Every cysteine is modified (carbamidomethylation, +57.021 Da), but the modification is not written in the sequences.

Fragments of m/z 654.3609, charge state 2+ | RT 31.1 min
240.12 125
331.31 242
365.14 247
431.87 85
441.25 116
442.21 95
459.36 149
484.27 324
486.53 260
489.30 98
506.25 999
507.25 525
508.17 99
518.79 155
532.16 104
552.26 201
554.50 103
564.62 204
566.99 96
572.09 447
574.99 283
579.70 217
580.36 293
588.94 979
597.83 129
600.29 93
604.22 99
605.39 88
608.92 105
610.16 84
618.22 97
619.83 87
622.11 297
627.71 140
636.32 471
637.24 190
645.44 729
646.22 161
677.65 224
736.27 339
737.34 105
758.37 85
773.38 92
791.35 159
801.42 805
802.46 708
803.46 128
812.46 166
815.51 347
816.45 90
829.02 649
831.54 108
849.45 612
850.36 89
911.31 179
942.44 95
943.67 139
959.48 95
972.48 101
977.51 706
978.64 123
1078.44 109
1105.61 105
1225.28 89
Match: GFCKGSVIQKAL [very strong]
Formula: C58H98N16O16S
Calculated monoisotopic mass: 1306.7067 Da
Error: +0.4 ppm
Intensity explained: 34%
Backbone bonds with an ion: 8 of 11
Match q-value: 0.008
Source protein: Alpha-2-HS-glycoprotein (AHSG, P12763)
Order taken from the database: G1-C3, S6-V7
Interpreted peaks:
  588.94 b11++
  645.44 precursor-H2O++
  977.51 b9+
  849.45 b8+
  815.51 y8+
  736.27 b7+
  365.14 b3+
  331.31 y3+
  459.36 y4+
  943.67 y9+
  978.64 b9+ M+1
  441.25 y4-H2O+
  1105.61 b10+
  737.34 b7+ M+1
  532.16 b5-H2O+
  959.48 b9-H2O+
  816.45 y8+ M+1
  850.36 b8+ M+1
  758.37 y7+

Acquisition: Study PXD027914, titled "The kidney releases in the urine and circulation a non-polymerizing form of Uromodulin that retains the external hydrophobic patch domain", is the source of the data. Organism: Homo sapiens. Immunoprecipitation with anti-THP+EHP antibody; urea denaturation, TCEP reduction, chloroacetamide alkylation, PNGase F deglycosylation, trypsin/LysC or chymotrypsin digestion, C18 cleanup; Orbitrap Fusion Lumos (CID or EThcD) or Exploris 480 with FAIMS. Sample details: method: Orbitrap Fusion Lumos, chymotrypsin digest, CID. The peptides come from proteins digested with chymotrypsin. The experiment used CID for fragmentation. Fragment tolerance: 0.5 m/z.